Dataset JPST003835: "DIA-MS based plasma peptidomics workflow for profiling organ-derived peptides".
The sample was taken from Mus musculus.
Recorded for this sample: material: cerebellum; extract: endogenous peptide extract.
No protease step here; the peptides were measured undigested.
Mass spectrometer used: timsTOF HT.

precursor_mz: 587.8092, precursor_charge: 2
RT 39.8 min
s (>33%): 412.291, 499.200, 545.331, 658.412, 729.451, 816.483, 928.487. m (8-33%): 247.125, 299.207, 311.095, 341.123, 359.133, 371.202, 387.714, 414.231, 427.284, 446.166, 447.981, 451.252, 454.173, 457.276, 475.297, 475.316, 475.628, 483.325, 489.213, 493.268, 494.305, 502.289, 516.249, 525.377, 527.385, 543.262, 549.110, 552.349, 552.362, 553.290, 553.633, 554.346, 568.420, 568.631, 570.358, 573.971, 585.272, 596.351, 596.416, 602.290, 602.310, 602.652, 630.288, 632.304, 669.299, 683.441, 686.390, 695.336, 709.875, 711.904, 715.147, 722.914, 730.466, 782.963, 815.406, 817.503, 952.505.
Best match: GDWSALGKLLD
Probability: 99%
Modifications: none
Elemental formula: C53H83N13O17
Error: +0.7 ppm
Intensity explained: 47%
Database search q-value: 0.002
Species: Mus musculus
Observed mass: 1173.604 Da
Order not fixed by the main ion series: G1-W3, G7-K8, L10-D11
Fragment matches: y5 = 545.331; y6 = 658.412; y8 = 816.483; y7 = 729.451; b9 = 928.487; int LGKL = 412.291; b6 = 630.288; b3 = 359.133; int LGK = 299.207; b3-18 = 341.123; b8 = 815.406; b4 = 446.166; y9-17^2 = 493.268; y2 = 247.125; a6 = 602.290; b7-18 = 669.299